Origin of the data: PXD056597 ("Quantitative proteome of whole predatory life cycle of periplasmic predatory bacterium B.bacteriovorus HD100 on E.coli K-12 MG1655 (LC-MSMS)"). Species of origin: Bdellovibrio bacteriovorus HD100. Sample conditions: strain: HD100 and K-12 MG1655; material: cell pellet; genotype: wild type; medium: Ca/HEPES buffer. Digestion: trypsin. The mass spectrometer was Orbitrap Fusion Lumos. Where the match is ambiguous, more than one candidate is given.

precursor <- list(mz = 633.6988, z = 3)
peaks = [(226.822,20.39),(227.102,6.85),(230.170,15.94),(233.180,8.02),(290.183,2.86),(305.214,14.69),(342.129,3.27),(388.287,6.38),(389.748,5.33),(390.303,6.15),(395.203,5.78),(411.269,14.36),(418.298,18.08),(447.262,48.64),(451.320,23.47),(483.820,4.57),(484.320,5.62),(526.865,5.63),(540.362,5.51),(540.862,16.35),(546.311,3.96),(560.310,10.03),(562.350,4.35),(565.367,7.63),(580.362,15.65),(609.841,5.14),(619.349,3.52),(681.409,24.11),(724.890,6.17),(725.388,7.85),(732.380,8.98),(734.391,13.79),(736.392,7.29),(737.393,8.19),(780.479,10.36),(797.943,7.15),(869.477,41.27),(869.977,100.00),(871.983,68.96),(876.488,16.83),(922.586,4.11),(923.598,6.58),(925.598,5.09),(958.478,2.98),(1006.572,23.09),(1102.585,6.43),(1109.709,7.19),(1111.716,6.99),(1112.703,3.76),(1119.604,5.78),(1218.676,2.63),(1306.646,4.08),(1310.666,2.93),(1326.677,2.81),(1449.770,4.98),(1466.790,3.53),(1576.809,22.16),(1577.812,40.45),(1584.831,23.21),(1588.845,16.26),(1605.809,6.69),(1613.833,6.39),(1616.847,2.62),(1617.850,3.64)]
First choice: [TMTpro]-LFGRDPEVTEK[TMTpro] - high
Formula: C73[13C]14H141N17[15N]4O25; Theoretical neutral mass: 1898.0759 Da; Error: -0.7 ppm; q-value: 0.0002; Protein match: Uncharacterized protein (Bd2423, Q6MKH0); Residues: 134-144; Species: Bdellovibrio bacteriovorus; Measured neutral mass: 1898.075 Da
Fragment matches: 305.214 is intact tag; 342.129 is DPE internal; 389.748 is b4++; 390.303 is a1+; 418.298 is b1+; 447.262 is b5++; 451.320 is y1+; 560.310 is b7++; 562.350 is y2-H2O+; 565.367 is b2+; 580.362 is y2+; 609.841 is b8++; 681.409 is y3+; 724.890 is b10++; 725.388 is b10++ 13C; 780.479 is y4+; 876.488 is b5-NH3+; 1006.572 is y6+; 1102.585 is b7-NH3+; 1119.604 is b7+; 1218.676 is b8+